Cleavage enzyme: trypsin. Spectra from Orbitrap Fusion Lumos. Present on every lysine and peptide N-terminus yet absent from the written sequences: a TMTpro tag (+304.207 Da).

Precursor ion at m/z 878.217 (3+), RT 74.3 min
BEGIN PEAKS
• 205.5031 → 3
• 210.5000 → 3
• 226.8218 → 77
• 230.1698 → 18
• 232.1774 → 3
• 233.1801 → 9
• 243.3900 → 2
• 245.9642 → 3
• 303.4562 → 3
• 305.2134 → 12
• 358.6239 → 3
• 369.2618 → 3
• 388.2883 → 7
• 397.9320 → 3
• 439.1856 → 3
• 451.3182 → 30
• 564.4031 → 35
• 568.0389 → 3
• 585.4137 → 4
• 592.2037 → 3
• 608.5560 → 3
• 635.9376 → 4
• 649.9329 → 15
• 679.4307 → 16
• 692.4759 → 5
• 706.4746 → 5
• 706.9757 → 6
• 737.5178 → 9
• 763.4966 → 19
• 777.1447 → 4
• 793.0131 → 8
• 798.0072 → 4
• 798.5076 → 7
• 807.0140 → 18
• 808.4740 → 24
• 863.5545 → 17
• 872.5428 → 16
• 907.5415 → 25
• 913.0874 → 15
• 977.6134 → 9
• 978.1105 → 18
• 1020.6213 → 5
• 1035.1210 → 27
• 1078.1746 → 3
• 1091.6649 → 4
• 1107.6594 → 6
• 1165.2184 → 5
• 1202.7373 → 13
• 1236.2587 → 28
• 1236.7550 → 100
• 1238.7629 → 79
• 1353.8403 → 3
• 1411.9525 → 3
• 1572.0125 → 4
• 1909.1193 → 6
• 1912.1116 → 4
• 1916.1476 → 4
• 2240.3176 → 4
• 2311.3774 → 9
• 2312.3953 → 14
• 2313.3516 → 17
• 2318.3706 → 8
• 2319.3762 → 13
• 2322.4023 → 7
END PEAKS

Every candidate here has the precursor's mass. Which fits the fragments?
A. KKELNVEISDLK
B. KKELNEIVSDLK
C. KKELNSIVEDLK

C. b and y ions that find a matching peak: 14 for A, 14 for B and 20 for C.

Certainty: 99%
Annotation:
305.2134: tag ion
369.2618: b1++
451.3182: y1
564.4031: y2
585.4137: b2++
649.9329: b3++
679.4307: y3
706.4746: b4++
706.9757: b4++ 13C
737.5178: b1
763.4966: b5++
798.0072: b6-H2O++
798.5076: b6-NH3++
807.0140: b6++
808.4740: y4
863.5545: b7++
872.5428: p-NH3+++
907.5415: y5
913.0874: b8++
977.6134: b9++
978.1105: b9++ 13C
1020.6213: y6
1035.1210: b10++
1091.6649: b11++
1107.6594: y7
1411.9525: b4